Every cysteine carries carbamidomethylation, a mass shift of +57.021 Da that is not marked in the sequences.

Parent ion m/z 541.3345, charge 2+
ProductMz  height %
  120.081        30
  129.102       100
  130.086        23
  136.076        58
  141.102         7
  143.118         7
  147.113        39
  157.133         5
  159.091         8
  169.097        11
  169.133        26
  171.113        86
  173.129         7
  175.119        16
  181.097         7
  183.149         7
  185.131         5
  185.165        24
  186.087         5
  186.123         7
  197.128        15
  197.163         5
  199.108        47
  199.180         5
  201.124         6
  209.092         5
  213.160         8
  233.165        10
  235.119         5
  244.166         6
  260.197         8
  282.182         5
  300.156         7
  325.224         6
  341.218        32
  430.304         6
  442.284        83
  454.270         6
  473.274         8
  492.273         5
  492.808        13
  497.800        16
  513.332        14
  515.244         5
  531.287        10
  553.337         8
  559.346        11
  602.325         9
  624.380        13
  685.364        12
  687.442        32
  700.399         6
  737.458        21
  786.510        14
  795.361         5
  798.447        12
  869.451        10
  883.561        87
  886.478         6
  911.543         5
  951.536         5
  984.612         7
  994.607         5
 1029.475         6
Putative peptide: PTPVKEVALK [almost certain]
PTMs: none
Chemical formula: C50H88N12O14
Mass error: +0.1 ppm
Matched intensity: 57%
Cleavages seen: 8 of 9
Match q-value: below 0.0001
Source protein: Methionyl-tRNA formyltransferase (fmt, H9UD23)
Taxon: Fervidobacterium pennivorans
Measured neutral mass: 1080.654 Da
Order not fixed by the main ion series: V7-A8
Assigned peaks: [(129.10, "y1-H2O"), (130.09, "y1-NH3"), (147.11, "y1"), (169.13, "internal-PV-CO"), (171.11, "a2"), (181.10, "b2-H2O"), (197.13, "internal-PV"), (199.11, "b2"), (260.20, "y2"), (300.16, "internal-EVA"), (325.22, "internal-PVK"), (430.30, "y4"), (442.28, "y8^2+"), (492.81, "y9^2+"), (553.34, "internal-PVKEV"), (559.35, "y5"), (687.44, "y6"), (786.51, "y7"), (883.56, "y8"), (984.61, "y9")]

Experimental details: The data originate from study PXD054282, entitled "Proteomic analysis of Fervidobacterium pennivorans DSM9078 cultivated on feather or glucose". Sample origin: Fervidobacterium pennivorans DSM 9078. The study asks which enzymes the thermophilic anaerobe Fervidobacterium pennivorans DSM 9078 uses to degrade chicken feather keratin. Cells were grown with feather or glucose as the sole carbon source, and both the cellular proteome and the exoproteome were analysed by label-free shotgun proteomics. Conditions of this sample: strain: DSM 9078; genome: CP003260. Digestion enzyme: trypsin. Spectrometer: Orbitrap Exploris 480.